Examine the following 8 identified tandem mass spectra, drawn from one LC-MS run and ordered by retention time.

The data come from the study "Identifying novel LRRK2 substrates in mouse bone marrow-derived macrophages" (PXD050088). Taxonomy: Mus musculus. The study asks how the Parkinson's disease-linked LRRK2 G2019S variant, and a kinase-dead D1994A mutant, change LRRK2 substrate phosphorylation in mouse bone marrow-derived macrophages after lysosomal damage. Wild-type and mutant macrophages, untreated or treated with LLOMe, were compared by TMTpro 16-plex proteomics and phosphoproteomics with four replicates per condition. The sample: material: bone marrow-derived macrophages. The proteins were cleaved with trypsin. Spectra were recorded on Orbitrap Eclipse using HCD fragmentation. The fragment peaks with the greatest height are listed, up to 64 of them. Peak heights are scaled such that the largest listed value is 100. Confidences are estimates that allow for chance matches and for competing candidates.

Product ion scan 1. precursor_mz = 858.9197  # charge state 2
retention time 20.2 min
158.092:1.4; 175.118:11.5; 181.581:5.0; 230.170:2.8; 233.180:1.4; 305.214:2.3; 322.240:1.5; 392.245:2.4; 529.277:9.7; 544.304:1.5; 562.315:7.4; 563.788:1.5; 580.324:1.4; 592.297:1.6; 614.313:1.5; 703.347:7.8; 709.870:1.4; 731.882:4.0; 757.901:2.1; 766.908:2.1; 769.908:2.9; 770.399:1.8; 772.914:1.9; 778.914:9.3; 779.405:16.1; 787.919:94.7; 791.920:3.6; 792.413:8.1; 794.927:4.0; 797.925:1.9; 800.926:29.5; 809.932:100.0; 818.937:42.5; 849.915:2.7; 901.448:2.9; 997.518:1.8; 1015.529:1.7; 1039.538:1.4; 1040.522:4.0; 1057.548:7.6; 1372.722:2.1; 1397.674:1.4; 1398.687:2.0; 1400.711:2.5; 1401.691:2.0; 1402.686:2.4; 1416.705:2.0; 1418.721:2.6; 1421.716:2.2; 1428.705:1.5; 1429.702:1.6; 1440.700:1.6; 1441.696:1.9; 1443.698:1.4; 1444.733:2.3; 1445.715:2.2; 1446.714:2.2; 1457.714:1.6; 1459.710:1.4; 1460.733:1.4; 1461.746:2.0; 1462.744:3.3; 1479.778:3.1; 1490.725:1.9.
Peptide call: (tmtpro)-STS(ph)PTRGGGGSAAAR - probable
Modifications: a TMTpro tag on the N-terminus and phosphorylation on S3 | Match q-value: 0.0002 | Source protein: Protein FAM117B (Fam117b, Q3U3E2)
Explained peaks:
y1-NH3 158.09
y1 175.12
cleaved tag 305.21
b1 392.25
y12^2+ 529.28
b3-H3PO4 562.32
y13-H3PO4^2+ 563.79
y14-H3PO4^2+ 614.31
y9 703.35
prec-H3PO4^2+ 809.93
prec-H2O^2+ 849.92
y12-H2O 1039.54
y12-NH3 1040.52
y12 1057.55
b14-H3PO4 1444.73

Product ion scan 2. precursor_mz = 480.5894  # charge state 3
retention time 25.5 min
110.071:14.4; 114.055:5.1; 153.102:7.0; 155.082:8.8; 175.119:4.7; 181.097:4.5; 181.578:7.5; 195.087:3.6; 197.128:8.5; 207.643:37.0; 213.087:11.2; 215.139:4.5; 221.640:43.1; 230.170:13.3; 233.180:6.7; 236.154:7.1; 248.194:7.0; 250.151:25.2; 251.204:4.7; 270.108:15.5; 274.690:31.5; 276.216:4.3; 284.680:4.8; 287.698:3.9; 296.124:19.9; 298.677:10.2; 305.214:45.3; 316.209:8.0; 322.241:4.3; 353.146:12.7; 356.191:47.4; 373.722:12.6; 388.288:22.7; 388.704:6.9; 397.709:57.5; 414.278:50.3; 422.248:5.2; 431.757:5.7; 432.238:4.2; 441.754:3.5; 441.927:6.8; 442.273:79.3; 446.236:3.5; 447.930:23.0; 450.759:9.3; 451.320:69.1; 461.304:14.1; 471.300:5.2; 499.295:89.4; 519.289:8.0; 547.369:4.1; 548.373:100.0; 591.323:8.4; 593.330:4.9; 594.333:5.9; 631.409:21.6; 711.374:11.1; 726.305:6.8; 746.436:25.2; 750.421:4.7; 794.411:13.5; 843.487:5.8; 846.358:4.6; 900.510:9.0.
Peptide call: (tmtpro)-HGPDT(ph)PK(tmtpro) - confident
Modifications: a TMTpro tag on the N-terminus, phosphorylation on T5 and a TMTpro tag on K7 | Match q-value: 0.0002 | Source protein: Hamartin (Tsc1, Q9EP53)
Explained peaks:
immonium H 110.07
internal-GP 155.08
internal-PD 213.09
b1^2+ 221.64
b2^2+ 250.15
internal-GPD 270.11
y2^2+ 274.69
b3^2+ 298.68
cleaved tag 305.21
y3-H3PO4^2+ 316.21
b4^2+ 356.19
y4-H3PO4^2+ 373.72
b5-H3PO4^2+ 397.71
a1 414.28
y5-H3PO4^2+ 422.25
b1 442.27
b6-H3PO4^2+ 446.24
prec-H3PO4^3+ 447.93
y6-H3PO4^2+ 450.76
y1 451.32
a2 471.30
b2 499.30
y2 548.37
y3-H3PO4 631.41
b4 711.37
y4-H3PO4 746.44
b5-H3PO4 794.41
y5-H3PO4 843.49
y6-H3PO4 900.51

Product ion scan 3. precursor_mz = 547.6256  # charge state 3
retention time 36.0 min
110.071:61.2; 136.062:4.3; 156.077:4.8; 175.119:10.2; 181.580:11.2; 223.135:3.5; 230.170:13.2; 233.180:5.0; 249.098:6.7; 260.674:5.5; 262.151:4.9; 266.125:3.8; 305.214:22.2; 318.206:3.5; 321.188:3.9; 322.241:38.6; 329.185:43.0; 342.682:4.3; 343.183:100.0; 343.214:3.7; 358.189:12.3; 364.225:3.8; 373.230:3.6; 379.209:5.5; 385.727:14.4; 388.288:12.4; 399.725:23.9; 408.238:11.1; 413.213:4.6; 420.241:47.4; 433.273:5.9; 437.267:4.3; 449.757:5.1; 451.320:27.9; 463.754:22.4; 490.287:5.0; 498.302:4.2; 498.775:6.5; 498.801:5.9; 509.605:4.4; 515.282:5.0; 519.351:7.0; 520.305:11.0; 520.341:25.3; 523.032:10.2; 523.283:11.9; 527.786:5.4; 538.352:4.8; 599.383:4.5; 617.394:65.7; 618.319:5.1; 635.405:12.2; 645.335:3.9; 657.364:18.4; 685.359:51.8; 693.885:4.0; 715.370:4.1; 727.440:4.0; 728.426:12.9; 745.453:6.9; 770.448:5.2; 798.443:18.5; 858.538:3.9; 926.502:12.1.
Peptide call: (tmtpro)-DQHLQPS(ph)K(tmtpro) - confident
Modifications: a TMTpro tag on the N-terminus, phosphorylation on S7 and a TMTpro tag on K8 | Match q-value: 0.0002 | Source protein: Semaphorin-4A (Sema4a, Q62178)
Explained peaks:
immonium H 110.07
y2-H3PO4^2+ 260.67
internal-QH 266.13
cleaved tag 305.21
b3^2+ 343.18
y3^2+ 358.19
y4-H3PO4^2+ 373.23
internal-QHL 379.21
b4^2+ 399.73
y4-H2O^2+ 413.21
b1 420.24
y1 451.32
b5^2+ 463.75
y6-H3PO4^2+ 498.30
a2 520.31
y2-H3PO4 520.34
y3-H3PO4 617.39
y2 618.32
a3 657.36
b3 685.36
y3 715.37
y4-H3PO4 745.45
a4 770.45
b4 798.44
y5-H3PO4 858.54
b5 926.50

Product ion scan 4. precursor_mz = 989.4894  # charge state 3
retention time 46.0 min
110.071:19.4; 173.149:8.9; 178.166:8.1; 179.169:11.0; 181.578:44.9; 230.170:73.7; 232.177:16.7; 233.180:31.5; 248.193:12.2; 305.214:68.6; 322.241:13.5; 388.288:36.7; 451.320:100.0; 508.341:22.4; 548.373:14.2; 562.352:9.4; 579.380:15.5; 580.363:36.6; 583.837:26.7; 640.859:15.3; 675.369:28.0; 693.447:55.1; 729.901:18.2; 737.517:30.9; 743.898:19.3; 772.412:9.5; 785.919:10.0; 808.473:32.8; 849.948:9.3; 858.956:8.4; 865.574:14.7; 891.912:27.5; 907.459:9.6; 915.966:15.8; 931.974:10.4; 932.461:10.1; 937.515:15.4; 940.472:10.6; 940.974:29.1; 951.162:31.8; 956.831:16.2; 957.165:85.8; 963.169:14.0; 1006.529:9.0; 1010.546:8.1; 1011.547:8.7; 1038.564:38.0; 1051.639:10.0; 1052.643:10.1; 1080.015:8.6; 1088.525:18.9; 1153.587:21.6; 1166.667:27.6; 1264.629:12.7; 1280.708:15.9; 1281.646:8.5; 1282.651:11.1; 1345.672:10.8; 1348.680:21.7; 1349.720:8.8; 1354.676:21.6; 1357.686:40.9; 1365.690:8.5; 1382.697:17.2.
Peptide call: (tmtpro)-K(tmtpro)QGEDNS(ph)HTQDTEDLEK(tmtpro) - confident
Modifications: a TMTpro tag on the N-terminus, a TMTpro tag on K1, phosphorylation on S7 and a TMTpro tag on K17 | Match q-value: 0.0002 | Source protein: Protein LYRIC (Mtdh, Q80WJ7)
Explained peaks:
immonium H 110.07
cleaved tag 305.21
y1 451.32
y2-H2O 562.35
y2 580.36
b5^2+ 583.84
b6^2+ 640.86
b7-H3PO4^2+ 675.37
y3 693.45
b1 737.52
b8-H3PO4^2+ 743.90
y4 808.47
b2 865.57
b11-H3PO4^2+ 915.97
y5 937.52
prec-H3PO4^3+ 956.83
y6 1038.56
b4 1051.64
b4 isotope 1052.64
b14-H3PO4^2+ 1088.53
y7 1153.59
b5 1166.67
y8-NH3 1264.63
b6 1280.71
y8 1281.65
y8 isotope 1282.65
b7-H3PO4 1349.72
y9 1382.70

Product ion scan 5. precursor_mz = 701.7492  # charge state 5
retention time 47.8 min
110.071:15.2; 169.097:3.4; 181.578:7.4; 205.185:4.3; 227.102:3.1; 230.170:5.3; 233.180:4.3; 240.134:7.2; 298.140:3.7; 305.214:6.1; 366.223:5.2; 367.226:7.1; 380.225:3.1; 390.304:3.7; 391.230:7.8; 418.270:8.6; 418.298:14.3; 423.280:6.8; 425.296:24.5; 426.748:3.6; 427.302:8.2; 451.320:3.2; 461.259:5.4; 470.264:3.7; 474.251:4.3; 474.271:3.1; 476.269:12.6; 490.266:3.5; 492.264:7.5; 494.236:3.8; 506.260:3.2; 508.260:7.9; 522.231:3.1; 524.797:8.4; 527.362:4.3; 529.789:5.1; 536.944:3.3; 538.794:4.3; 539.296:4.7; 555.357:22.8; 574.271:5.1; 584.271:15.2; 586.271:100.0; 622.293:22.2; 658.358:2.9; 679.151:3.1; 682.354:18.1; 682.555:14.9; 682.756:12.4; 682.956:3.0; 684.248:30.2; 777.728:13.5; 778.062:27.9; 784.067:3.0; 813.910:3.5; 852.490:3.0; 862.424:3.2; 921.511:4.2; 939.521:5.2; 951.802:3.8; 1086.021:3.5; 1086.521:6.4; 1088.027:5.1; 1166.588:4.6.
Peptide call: (tmtpro)-IHPEASHPAAIQQDS(ph)C(cam)EEREVREK(tmtpro) - probable; or (tmtpro)-IHPEAS(ph)HPAAIQQDSC(cam)EEREVREK(tmtpro) - unlikely
These differ only in where the modification sits.
Modifications: a TMTpro tag on the N-terminus, phosphorylation on S15, carbamidomethylation on C16 and a TMTpro tag on K24 | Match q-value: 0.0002 | Source protein: Protein Niban 1 (Niban1, Q3UW53)
Explained peaks, assuming the first:
immonium H 110.07
internal-PAA 240.13
internal-PEA 298.14
cleaved tag 305.21
a1 390.30
b4^2+ 391.23
y4^2+ 418.27
b1 418.30
b5^2+ 426.75
y1 451.32
b6-H2O^2+ 461.26
b6^2+ 470.26
internal-PEASH 522.23
a2 527.36
b7-H2O^2+ 529.79
b7^2+ 538.79
b7^2+ isotope 539.30
b2 555.36
b10^2+ 658.36
b5 852.49
b6-H2O 921.51
b6 939.52

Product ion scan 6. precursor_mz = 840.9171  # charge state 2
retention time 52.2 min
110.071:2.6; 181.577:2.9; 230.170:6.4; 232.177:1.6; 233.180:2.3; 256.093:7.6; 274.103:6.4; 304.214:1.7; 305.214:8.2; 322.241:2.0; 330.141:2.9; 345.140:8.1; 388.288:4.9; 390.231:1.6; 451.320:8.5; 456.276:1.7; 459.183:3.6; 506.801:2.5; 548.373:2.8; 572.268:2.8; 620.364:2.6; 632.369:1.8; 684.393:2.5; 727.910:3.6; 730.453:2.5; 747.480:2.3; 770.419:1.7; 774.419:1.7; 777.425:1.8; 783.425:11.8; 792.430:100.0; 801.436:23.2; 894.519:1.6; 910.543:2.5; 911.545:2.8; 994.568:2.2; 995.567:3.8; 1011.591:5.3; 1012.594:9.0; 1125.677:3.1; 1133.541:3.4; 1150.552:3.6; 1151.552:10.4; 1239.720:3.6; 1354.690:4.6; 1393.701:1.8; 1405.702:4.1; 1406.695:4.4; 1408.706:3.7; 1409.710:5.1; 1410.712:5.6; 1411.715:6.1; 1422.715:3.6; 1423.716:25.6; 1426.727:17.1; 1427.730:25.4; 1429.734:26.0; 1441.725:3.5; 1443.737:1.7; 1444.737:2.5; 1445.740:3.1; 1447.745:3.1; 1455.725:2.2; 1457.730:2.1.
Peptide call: (ac)-SSGANITYAS(ph)RK(tmtpro) - probable
Modifications: acetylation on the N-terminus, phosphorylation on S10 and a TMTpro tag on K12 | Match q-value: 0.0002 | Source protein: Aryl hydrocarbon receptor (Ahr, P30561)
Explained peaks:
b3-H2O 256.09
b3 274.10
cleaved tag 305.21
b4 345.14
y1 451.32
b5 459.18
b6 572.27
y4-H3PO4 747.48
y3 774.42
y5-H3PO4 910.54
y5-H3PO4 isotope 911.55
y6-H3PO4 1011.59

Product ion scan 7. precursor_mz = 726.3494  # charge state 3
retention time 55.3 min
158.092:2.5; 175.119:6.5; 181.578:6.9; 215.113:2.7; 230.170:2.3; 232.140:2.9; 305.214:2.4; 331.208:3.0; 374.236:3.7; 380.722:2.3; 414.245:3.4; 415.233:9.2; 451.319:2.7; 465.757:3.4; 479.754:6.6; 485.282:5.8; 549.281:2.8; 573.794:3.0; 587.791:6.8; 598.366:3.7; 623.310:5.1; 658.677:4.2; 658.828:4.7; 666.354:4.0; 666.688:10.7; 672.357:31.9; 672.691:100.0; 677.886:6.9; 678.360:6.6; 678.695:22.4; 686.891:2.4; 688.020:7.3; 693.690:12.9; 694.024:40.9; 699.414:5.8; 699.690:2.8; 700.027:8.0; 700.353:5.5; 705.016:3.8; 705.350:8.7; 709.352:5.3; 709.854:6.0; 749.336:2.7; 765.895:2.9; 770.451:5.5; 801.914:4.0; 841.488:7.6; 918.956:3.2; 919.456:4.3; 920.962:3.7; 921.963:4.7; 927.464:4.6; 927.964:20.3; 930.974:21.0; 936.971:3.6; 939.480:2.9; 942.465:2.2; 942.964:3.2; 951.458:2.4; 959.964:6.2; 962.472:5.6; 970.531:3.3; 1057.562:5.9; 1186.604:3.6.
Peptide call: (tmtpro)-GRQGGS(ph)ESEAATLAM(ox)VGR - confident
Modifications: a TMTpro tag on the N-terminus, phosphorylation on S6 and oxidation on M15 | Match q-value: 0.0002 | Source protein: Rho GTPase-activating protein 45 (Arhgap45, Q3TBD2)
Explained peaks:
y1-NH3 158.09
y1 175.12
y2-NH3 215.11
y2 232.14
cleaved tag 305.21
y3 331.21
b5^2+ 380.72
y4-CH4SO 414.25
b6-H3PO4^2+ 415.23
b7-H3PO4^2+ 479.75
y5-CH4SO 485.28
y5 549.28
b9-H3PO4^2+ 587.79
y6-CH4SO 598.37
b10-H3PO4^2+ 623.31
b11-H3PO4^2+ 658.83
prec-H3PO4^3+ 693.69
y7-CH4SO 699.41
prec-CH4SO^3+ 705.02
prec-CH4SO^3+ isotope 705.35
b12-H3PO4^2+ 709.35
b12-H3PO4^2+ isotope 709.85
b12-H2O^2+ 749.34
b13-H3PO4^2+ 765.90
y8-CH4SO 770.45
y9-CH4SO 841.49
y10-CH4SO 970.53
y11-CH4SO 1057.56
y12-CH4SO 1186.60

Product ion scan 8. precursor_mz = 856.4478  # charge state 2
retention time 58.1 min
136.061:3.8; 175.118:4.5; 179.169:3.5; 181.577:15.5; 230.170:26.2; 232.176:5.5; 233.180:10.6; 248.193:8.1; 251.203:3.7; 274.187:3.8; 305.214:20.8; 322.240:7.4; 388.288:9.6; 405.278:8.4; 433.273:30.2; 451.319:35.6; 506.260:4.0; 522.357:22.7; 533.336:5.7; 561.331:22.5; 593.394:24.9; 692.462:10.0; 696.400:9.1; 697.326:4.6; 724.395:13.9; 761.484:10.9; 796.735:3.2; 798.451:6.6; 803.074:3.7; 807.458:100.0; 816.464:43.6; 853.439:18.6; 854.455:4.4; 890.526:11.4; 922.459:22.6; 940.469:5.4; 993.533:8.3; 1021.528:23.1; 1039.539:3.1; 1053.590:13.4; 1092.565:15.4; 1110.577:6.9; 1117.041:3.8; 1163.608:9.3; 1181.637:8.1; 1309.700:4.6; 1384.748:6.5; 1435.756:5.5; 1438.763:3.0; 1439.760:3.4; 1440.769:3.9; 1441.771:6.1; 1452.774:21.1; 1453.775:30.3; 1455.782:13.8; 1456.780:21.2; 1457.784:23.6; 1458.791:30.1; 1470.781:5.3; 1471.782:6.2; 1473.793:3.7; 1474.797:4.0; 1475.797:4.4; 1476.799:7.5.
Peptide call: (tmtpro)-QQYES(ph)VAAK(tmtpro) - confident
Modifications: a TMTpro tag on the N-terminus, phosphorylation on S5 and a TMTpro tag on K9 | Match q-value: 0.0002 | Source protein: Vimentin (Vim, P20152)
Explained peaks:
cleaved tag 305.21
a1 405.28
b1 433.27
y1 451.32
y2 522.36
a2 533.34
b2 561.33
y3 593.39
y4 692.46
a3 696.40
b3 724.40
y5-H3PO4 761.48
prec-H3PO4^2+ 807.46
b4 853.44
y6-H3PO4 890.53
b5-H3PO4 922.46
b6-H3PO4 1021.53
y7-H3PO4 1053.59
b7-H3PO4 1092.57
b8-H3PO4 1163.61